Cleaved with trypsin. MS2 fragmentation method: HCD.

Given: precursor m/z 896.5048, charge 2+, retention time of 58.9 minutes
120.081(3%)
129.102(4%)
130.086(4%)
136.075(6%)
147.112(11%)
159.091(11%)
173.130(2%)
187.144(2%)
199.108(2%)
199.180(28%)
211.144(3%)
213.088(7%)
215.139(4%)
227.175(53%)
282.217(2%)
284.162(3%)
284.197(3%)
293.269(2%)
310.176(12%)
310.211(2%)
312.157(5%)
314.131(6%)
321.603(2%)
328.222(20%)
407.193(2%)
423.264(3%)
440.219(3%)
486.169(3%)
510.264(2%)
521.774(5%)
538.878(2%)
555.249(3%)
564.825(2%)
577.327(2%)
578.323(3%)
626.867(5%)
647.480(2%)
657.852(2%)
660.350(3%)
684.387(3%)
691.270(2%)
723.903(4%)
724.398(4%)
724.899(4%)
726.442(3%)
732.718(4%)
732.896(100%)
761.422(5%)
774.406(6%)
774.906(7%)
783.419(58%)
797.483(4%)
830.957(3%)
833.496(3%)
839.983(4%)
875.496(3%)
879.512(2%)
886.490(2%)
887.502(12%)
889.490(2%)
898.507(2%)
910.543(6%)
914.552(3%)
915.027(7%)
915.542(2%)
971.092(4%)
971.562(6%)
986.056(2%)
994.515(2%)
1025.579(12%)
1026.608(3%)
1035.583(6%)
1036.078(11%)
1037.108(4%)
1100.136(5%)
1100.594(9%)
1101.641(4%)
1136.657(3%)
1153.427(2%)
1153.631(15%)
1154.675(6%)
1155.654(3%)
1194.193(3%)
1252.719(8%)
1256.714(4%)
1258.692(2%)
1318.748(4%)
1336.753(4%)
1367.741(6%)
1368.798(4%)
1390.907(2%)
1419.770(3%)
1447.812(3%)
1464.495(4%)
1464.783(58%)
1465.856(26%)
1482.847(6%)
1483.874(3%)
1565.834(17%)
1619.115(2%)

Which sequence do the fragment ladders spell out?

With a charge of 2+, the precursor at m/z 896.5048 amounts to 1790.995 Da as a neutral molecule.

y series read C-terminus first; origin at water plus a proton (19.018):
y1 147.112: +128.094 = K
y2 310.176: +163.064 = Y
y3 423.264: +113.088 = L/I
y5 726.442: +303.178 = a gap, perhaps F + R
y ion 1025.579: +299.137 = an unresolved gap
y ion 1153.631: +128.052 = Q
y ion 1252.719: +99.088 = V
y ion 1367.741: +115.022 = D
y ion 1464.783: +97.042 = P
y ion 1565.834: +101.051 = T
Whole peptide (MH+) minus the last y ion: 226.17 = maybe L/I + L/I

b ladder from the N-terminus, baseline proton = 1.007:
b2 227.175: +226.168 = maybe L/I + L/I
b3 328.222: +101.047 = T
b ion 1482.847: +1154.625 = an unresolved gap
Step from the last b ion to MH+ less water: 291.14 = a gap, perhaps K + Y

Combined: <gap 226.168>TPDVQ<gap 299.137><gap 303.178>LYK. These steps give only the mass of each gap. I and L are not distinguished.

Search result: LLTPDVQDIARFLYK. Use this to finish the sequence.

226.168: LL, 226.168 by calculation
299.137: DIA, 299.148 by calculation
303.178: RF, 303.170 by calculation
Whole peptide: calculated 1790.993 Da, measured 1790.995.

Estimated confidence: very strong
What each peak is: 147.112 [y1], 310.176 [y2], 423.264 [y3], 726.442 [y5], 910.543 [y7], 1025.579 [y8], 1153.631 [y9], 577.327 [y9++], 1252.719 [y10], 626.867 [y10++], 1367.741 [y11], 1464.783 [y12], 732.896 [y12++], 1565.834 [y13], 783.419 [y13++], 227.175 [b2], 328.222 [b3], 1482.847 [b13], 129.102 [y1-H2O], 130.086 [y1-NH3], 723.903 [y12-H2O++], 774.406 [y13-H2O++], 774.906 [y13-NH3++], 830.957 [y14-H2O++], 310.211 [b3-H2O], 199.180 [a2], 887.502 [precursor-H2O++], 187.144 [int LT-CO], 199.108 [int TP], 213.088 [int PD], 215.139 [int LT], 312.157 [int PDV], 120.081 [immonium F], 136.075 [immonium Y]